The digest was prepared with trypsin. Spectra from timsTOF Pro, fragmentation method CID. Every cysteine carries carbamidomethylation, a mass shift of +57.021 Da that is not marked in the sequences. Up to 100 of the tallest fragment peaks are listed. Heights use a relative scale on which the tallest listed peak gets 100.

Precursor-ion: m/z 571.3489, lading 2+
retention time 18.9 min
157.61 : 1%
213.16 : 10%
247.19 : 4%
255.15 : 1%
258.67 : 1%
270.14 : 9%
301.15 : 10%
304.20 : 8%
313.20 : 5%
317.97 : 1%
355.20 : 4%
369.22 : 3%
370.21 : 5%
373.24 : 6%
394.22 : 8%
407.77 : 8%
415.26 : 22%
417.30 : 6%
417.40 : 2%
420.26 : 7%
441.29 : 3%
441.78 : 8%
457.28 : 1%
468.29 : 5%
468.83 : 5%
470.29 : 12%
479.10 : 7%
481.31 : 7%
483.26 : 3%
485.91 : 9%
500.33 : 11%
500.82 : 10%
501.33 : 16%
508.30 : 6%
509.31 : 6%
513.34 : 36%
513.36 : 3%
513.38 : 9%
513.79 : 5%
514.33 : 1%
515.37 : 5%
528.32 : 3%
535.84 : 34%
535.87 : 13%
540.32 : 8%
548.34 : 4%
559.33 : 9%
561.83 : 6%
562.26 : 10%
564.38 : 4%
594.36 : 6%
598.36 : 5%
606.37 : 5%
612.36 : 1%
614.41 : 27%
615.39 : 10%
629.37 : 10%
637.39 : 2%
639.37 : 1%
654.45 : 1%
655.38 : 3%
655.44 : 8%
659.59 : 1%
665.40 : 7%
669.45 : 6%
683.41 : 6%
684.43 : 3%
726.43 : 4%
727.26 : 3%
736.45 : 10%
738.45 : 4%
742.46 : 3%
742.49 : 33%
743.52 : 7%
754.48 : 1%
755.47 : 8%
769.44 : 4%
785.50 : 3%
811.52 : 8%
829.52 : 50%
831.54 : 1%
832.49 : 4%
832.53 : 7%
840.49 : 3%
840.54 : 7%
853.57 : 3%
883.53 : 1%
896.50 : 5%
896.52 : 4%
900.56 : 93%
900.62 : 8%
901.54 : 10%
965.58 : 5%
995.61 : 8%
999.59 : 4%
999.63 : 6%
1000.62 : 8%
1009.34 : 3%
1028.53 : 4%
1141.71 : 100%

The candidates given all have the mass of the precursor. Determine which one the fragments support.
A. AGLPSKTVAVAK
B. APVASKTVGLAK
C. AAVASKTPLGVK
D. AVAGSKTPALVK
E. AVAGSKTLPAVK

C = AAVASKTPLGVK. Counting the matched b and y ions gives 3 for A, 2 for B, 11 for C, 3 for D and 3 for E.

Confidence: confident
Peak labels:
- parent, 1141.71
- y9, 900.56
- y8, 829.52
- y5, 513.34
- y11^2+, 535.84
- y7, 742.49
- y8^2+, 415.26
- y10^2+, 500.33
- b7, 629.37
- y9-H2O^2+, 441.78
- b11, 995.61
- y8-H2O, 811.52
- b9^2+, 420.26
- y10, 999.63
- b8, 726.43
- b10, 896.52
- b8-NH3^2+, 355.20
- b6, 528.32
- y9-NH3, 883.53